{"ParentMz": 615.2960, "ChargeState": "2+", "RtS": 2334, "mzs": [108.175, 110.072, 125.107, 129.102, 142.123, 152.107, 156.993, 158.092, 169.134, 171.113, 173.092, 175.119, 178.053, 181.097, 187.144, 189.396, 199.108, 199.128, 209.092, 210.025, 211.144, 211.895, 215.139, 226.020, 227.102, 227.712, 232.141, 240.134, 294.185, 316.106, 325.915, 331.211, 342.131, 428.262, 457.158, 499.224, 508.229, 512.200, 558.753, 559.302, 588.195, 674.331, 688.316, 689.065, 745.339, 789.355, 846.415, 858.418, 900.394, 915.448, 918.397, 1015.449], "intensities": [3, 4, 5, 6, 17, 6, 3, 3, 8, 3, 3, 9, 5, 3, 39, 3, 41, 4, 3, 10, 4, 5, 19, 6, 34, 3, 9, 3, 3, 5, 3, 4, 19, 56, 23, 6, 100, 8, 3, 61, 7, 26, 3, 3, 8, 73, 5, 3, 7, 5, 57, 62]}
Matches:
1. LTPEDDMPVGR, high, 99%
Mass error: +1.3 ppm
Backbone bonds with an ion: 10 of 10
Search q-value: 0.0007
Neutral mass: 1228.577 Da
Marked peaks:
508.23 → y9(2+)
789.36 → y7
1015.45 → y9
559.30 → y5
918.40 → y8
428.26 → y4
199.11 → internal TP
187.14 → a2
227.10 → internal PE
674.33 → y6
457.16 → internal PEDD
342.13 → internal PED
215.14 → b2
175.12 → y1
232.14 → y2
588.20 → internal PEDDM
900.39 → y8-H2O
499.22 → y9-H2O(2+)
331.21 → y3
181.10 → internal TP-H2O
171.11 → internal TP-CO
558.75 → y10(2+)
209.09 → internal PE-H2O
158.09 → y1-NH3

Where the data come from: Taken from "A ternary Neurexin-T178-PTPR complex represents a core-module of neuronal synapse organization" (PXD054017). Organisms in this study: Mus musculus and Rattus norvegicus. Recorded for this sample: genotype: T178B knockdown (shRNA); treatment: affinity purification with anti-PTPRS; method: Q Exactive HF-X, HCD top25. Protease: trypsin.